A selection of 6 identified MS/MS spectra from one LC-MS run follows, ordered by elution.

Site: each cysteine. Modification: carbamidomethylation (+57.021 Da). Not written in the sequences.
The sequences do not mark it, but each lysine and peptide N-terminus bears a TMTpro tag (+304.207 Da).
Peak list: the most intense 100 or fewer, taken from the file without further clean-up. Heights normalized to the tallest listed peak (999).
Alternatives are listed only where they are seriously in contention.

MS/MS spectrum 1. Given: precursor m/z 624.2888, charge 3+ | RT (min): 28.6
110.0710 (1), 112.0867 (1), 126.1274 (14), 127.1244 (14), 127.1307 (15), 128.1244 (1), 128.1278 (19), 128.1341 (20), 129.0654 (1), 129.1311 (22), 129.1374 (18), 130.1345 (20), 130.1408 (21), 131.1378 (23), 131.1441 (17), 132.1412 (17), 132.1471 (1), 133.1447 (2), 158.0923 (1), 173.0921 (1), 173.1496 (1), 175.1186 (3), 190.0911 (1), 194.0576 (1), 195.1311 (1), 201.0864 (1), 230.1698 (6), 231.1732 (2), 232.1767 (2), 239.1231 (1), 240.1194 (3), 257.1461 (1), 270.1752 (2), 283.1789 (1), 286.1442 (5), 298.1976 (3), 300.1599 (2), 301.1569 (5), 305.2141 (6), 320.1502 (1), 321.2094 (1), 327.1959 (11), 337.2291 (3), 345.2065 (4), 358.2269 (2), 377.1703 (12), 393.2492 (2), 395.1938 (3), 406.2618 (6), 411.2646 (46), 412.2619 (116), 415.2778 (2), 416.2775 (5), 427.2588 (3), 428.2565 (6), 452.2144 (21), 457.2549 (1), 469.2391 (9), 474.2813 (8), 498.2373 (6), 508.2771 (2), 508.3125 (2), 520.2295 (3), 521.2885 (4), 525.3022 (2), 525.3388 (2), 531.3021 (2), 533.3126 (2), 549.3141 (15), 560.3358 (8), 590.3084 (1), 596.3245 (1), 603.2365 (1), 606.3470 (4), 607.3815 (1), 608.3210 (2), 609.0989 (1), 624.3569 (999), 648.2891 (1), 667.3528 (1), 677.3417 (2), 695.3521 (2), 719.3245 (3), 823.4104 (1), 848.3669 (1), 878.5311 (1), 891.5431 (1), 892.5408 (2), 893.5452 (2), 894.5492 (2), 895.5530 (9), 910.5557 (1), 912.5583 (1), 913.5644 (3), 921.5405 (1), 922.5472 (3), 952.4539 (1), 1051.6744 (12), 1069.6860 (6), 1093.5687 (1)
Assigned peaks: 175.1186 y1+; 520.2295 y4+; 648.2891 y5+; 719.3245 y6+; 848.3669 y7+; 406.2618 b1+; 521.2885 b2+; 608.3210 b3+; 695.3521 b4+; 823.4104 b5+; 952.4539 b6+; 158.0923 y1-NH3+; 590.3084 b3-H2O+; 677.3417 b4-H2O+; 667.3528 a4+; 112.0867 imm R-NH3; 305.2141 tag ion; 126.1274 tag reporter; 127.1244 tag reporter; 127.1307 tag reporter; 128.1244 tag reporter; 128.1278 tag reporter; 128.1341 tag reporter; 129.1311 tag reporter; 129.1374 tag reporter; 130.1345 tag reporter; 130.1408 tag reporter; 131.1378 tag reporter; 131.1441 tag reporter; 132.1412 tag reporter; 132.1471 tag reporter; 133.1447 tag reporter
Interpretation: TDSSQEAEAQANCR - 0.90
Mods: only the fixed ones; Monoisotopic mass: 1869.8448 Da

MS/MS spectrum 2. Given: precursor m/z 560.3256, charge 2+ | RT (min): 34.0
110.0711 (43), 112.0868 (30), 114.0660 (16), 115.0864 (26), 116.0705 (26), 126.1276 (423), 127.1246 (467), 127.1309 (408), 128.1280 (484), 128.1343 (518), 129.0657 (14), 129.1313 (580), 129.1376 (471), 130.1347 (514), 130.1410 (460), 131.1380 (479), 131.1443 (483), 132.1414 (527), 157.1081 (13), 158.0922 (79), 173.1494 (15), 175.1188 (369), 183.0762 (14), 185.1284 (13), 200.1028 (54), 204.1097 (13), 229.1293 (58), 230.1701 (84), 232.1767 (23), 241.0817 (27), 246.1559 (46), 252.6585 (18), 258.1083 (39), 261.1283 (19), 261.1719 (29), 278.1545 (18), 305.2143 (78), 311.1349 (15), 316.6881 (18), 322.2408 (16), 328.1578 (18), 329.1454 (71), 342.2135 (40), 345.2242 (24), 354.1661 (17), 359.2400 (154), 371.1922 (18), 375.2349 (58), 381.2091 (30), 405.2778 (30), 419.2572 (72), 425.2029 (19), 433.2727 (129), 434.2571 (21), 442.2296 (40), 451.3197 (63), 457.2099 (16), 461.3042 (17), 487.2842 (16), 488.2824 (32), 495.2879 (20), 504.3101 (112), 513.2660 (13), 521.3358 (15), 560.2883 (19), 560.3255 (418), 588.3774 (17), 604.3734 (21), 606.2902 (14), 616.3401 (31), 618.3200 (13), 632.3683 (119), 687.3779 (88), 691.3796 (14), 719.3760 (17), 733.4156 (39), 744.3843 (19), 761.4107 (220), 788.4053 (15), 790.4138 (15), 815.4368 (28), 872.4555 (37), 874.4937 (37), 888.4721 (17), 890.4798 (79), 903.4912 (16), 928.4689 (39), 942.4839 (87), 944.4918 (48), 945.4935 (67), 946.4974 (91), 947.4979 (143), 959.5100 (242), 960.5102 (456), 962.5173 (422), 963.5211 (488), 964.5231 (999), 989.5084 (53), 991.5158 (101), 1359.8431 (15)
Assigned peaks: 175.1188 y1+; 246.1559 y2+; 359.2400 y3+; 488.2824 y4+; 616.3401 y5+; 687.3779 y6+; 433.2727 b1+; 504.3101 b2+; 632.3683 b3+; 761.4107 b4+; 874.4937 b5+; 157.1081 y1-H2O+; 158.0922 y1-NH3+; 229.1293 y2-NH3+; 342.2135 y3-NH3+; 487.2842 b2-NH3+; 744.3843 b4-NH3+; 405.2778 a1+; 604.3734 a3+; 733.4156 a4+; 560.3255 precursor++; 311.1349 int AQE-H2O; 329.1454 int AQE; 371.1922 int QEL; 442.2296 int AQEL; 112.0868 imm R-NH3; 305.2143 tag ion; 126.1276 tag reporter; 127.1246 tag reporter; 127.1309 tag reporter; 128.1280 tag reporter; 128.1343 tag reporter; 129.1313 tag reporter; 129.1376 tag reporter; 130.1347 tag reporter; 130.1410 tag reporter; 131.1380 tag reporter; 131.1443 tag reporter; 132.1414 tag reporter
Interpretation: QAQELAR - 0.85 or QAQEIAR - 0.15
Mass alone cannot separate the I and L versions.
Mods: only the fixed ones; Monoisotopic mass: 1118.6369 Da

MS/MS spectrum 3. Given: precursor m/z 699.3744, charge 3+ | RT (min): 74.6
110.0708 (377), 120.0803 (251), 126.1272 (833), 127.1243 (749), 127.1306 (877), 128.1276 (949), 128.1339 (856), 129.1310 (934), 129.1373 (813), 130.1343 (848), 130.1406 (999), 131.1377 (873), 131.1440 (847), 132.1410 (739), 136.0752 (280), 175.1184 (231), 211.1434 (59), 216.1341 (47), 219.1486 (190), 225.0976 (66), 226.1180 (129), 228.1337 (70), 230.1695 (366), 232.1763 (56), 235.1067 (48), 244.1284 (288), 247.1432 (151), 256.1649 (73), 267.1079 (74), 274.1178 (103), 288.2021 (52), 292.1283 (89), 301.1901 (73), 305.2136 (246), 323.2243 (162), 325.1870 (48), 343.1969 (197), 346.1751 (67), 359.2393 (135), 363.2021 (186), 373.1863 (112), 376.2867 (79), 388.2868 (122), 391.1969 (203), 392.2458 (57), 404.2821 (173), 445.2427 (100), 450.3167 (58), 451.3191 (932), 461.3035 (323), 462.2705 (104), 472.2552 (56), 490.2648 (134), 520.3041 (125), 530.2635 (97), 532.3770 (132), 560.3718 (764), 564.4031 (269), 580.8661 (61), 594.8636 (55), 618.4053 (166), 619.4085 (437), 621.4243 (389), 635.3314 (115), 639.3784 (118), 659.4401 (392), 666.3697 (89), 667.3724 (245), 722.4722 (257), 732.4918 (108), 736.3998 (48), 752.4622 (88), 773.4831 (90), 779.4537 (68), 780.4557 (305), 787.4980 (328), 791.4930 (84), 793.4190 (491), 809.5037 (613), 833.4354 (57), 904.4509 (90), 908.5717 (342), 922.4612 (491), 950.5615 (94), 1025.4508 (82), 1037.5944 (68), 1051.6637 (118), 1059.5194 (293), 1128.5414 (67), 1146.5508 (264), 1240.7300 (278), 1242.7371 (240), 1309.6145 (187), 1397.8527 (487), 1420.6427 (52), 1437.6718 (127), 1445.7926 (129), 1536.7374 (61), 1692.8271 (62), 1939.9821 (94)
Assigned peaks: 175.1184 y1+; 288.2021 y2+; 359.2393 y3+; 736.3998 y6+; 793.4190 y7+; 922.4612 y8+; 1059.5194 y9+; 530.2635 y9++; 1146.5508 y10+; 1309.6145 y11+; 1437.6718 y12+; 1536.7374 y13+; 1692.8271 y15+; 404.2821 b1+; 461.3035 b2+; 560.3718 b3+; 659.4401 b4+; 787.4980 b5+; 950.5615 b6+; 1037.5944 b7+; 904.4509 y8-H2O+; 1128.5414 y10-H2O+; 1420.6427 y12-NH3+; 376.2867 a1+; 532.3770 a3+; 256.1649 int GVV; 391.1969 int VQY; 490.2648 int VVQY; 110.0708 imm H; 120.0803 imm F; 136.0752 imm Y; 305.2136 tag ion; 126.1272 tag reporter; 127.1243 tag reporter; 127.1306 tag reporter; 128.1276 tag reporter; 128.1339 tag reporter; 129.1310 tag reporter; 129.1373 tag reporter; 130.1343 tag reporter; 130.1406 tag reporter; 131.1377 tag reporter; 131.1440 tag reporter; 132.1410 tag reporter
Interpretation: VGVVQYSHEGTFEAIR - 0.99
Mods: only the fixed ones; Monoisotopic mass: 2095.1023 Da
Likely interfering peptide: SQFLPAK (2+, m/z 699.93): 451.3191 y1+; 520.3041 b2+; 619.4085 y3+; 667.3724 b3+; 732.4918 y4+; 780.4557 b4+

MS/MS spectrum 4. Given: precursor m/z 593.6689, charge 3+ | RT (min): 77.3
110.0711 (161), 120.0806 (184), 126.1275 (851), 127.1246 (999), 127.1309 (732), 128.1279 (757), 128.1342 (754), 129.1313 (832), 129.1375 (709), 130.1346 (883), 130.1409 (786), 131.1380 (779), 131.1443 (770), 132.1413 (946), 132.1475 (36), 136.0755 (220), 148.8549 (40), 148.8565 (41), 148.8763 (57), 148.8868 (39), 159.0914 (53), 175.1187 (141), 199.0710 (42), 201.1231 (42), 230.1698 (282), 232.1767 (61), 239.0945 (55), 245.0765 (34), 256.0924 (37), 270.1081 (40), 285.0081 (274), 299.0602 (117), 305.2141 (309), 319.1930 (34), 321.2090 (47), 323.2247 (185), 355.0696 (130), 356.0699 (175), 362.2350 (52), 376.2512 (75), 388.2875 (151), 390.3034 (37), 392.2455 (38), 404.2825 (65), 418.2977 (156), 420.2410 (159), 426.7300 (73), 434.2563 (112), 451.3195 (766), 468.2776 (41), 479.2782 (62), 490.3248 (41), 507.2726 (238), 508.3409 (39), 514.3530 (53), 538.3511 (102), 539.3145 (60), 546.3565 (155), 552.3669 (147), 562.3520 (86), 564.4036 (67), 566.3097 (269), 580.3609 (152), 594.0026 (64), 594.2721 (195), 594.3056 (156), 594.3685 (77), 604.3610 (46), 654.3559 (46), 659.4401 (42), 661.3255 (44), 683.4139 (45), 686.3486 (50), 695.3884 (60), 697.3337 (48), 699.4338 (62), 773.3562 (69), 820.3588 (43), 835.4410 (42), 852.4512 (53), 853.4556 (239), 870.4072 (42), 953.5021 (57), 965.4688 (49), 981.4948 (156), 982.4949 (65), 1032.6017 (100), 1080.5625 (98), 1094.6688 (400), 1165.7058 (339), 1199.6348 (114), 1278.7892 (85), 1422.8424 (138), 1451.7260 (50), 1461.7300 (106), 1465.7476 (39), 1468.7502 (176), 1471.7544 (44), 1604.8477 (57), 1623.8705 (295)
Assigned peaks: 451.3195 y1+; 552.3669 y2+; 699.4338 y3+; 852.4512 b4+; 426.7300 b4++; 981.4948 b5+; 1080.5625 b6+; 953.5021 a5+; 120.0806 imm F; 305.2141 tag ion; 126.1275 tag reporter; 127.1246 tag reporter; 127.1309 tag reporter; 128.1279 tag reporter; 128.1342 tag reporter; 129.1313 tag reporter; 129.1375 tag reporter; 130.1346 tag reporter; 130.1409 tag reporter; 131.1380 tag reporter; 131.1443 tag reporter; 132.1413 tag reporter; 132.1475 tag reporter; 982.4949 b5+ iso1
Interpretation: REFDEVFTK - 0.95
Mods: only the fixed ones; Monoisotopic mass: 1777.9860 Da

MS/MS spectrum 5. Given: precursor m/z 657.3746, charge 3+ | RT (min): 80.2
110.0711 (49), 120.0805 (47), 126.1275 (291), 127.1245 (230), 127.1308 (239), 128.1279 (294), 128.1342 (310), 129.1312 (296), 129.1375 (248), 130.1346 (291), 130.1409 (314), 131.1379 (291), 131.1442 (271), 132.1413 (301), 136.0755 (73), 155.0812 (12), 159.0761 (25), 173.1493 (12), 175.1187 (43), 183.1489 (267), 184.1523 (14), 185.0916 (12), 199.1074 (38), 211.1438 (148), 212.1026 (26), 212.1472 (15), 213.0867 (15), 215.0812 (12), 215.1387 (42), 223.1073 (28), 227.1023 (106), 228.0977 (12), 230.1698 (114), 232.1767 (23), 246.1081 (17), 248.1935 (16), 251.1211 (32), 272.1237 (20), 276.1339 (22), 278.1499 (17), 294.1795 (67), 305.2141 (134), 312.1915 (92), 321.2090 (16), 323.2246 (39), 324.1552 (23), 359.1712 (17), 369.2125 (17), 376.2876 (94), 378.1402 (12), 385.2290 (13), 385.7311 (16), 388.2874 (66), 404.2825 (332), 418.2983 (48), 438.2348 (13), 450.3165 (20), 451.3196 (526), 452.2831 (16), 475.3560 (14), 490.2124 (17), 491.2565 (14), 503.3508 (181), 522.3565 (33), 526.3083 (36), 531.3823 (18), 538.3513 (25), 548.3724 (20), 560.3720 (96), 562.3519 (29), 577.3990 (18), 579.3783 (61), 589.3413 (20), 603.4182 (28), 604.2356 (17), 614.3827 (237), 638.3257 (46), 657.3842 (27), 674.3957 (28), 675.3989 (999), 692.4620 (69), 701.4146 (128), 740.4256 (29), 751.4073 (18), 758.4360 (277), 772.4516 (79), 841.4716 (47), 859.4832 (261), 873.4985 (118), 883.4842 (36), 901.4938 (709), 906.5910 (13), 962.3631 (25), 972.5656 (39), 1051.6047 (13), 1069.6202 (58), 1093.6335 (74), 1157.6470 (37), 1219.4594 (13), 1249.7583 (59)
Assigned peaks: 451.3196 y1+; 614.3827 y2+; 701.4146 y3+; 758.4360 y4+; 859.4832 y5+; 972.5656 y6+; 1069.6202 y7+; 404.2825 b1+; 503.3508 b2+; 560.3720 b3+; 675.3989 b4+; 772.4516 b5+; 901.4938 b6+; 740.4256 y4-H2O+; 841.4716 y5-H2O+; 1051.6047 y7-H2O+; 526.3083 y7-H2O++; 883.4842 b6-H2O+; 376.2876 a1+; 475.3560 a2+; 873.4985 a6+; 159.0761 int TG; 183.1489 int PL-CO; 185.0916 int DP-CO; 199.1074 int PE-CO; 211.1438 int PL; 213.0867 int DP; 215.1387 int LT; 227.1023 int PE; 228.0977 int TGS-H2O; 246.1081 int TGS; 272.1237 int VGD; 294.1795 int PLT-H2O; 312.1915 int PLT; 324.1552 int PEP; 369.2125 int PLTG; 136.0755 imm Y; 305.2141 tag ion; 126.1275 tag reporter; 127.1245 tag reporter; 127.1308 tag reporter; 128.1279 tag reporter; 128.1342 tag reporter; 129.1312 tag reporter; 129.1375 tag reporter; 130.1346 tag reporter; 130.1409 tag reporter; 131.1379 tag reporter; 131.1442 tag reporter; 132.1413 tag reporter; 184.1523 int PL-CO iso1; 212.1472 int PL iso1
Interpretation: VVGDPEPLTGSYK - 0.99
Mods: only the fixed ones; Monoisotopic mass: 1969.1017 Da

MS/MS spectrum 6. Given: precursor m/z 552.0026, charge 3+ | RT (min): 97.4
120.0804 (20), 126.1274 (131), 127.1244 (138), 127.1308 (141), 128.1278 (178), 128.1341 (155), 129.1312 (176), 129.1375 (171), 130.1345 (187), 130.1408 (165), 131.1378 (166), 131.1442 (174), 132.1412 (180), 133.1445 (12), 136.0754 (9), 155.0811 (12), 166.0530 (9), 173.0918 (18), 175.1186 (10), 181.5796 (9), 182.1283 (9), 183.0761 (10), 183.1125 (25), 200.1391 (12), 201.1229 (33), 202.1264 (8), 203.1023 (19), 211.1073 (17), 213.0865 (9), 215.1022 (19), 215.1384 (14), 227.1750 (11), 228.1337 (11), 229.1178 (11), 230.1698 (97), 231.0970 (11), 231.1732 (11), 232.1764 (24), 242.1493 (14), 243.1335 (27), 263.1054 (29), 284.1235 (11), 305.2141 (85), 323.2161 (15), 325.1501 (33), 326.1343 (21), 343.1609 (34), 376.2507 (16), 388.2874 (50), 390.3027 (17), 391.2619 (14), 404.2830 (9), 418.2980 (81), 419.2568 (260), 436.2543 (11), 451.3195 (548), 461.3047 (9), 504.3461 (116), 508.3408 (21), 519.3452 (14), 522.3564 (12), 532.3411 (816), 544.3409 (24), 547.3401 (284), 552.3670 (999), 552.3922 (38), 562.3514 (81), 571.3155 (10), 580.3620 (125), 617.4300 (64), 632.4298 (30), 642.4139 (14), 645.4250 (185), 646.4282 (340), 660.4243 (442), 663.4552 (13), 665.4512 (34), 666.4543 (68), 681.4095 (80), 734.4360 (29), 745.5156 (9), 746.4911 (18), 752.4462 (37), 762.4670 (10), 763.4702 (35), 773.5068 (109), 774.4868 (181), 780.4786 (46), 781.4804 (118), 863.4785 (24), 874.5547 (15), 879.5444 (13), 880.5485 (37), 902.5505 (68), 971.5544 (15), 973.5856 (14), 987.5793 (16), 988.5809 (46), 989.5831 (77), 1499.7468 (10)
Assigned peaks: 451.3195 y1+; 580.3620 y2+; 681.4095 y3+; 752.4462 y4+; 418.2980 b1+; 547.3401 b2+; 660.4243 b3+; 773.5068 b4+; 902.5505 b5+; 973.5856 b6+; 562.3514 y2-H2O+; 734.4360 y4-H2O+; 863.4785 y5-H2O+; 642.4139 b3-H2O+; 390.3027 a1+; 519.3452 a2+; 632.4298 a3+; 745.5156 a4+; 874.5547 a5+; 305.2141 tag ion; 126.1274 tag reporter; 127.1244 tag reporter; 127.1308 tag reporter; 128.1278 tag reporter; 128.1341 tag reporter; 129.1312 tag reporter; 129.1375 tag reporter; 130.1345 tag reporter; 130.1408 tag reporter; 131.1378 tag reporter; 131.1442 tag reporter; 132.1412 tag reporter; 133.1445 tag reporter
Interpretation: IELLEATEK - 0.99
Mods: only the fixed ones; Monoisotopic mass: 1652.9846 Da
Likely interfering peptide: NLLQVDLTK (3+, m/z 551.35): 532.3411 b2+; 552.3670 y2+; 645.4250 b3+; 665.4512 y3+; 780.4786 y4+; 879.5444 y5+; 987.5793 b6+

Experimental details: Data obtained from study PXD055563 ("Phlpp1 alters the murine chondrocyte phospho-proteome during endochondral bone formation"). This one is from Mus musculus. Experimental condition: material: chondrocytes; extract: total protein (unenriched); fraction: 04. The proteins were cleaved with trypsin. Source instrument: Orbitrap Fusion Lumos.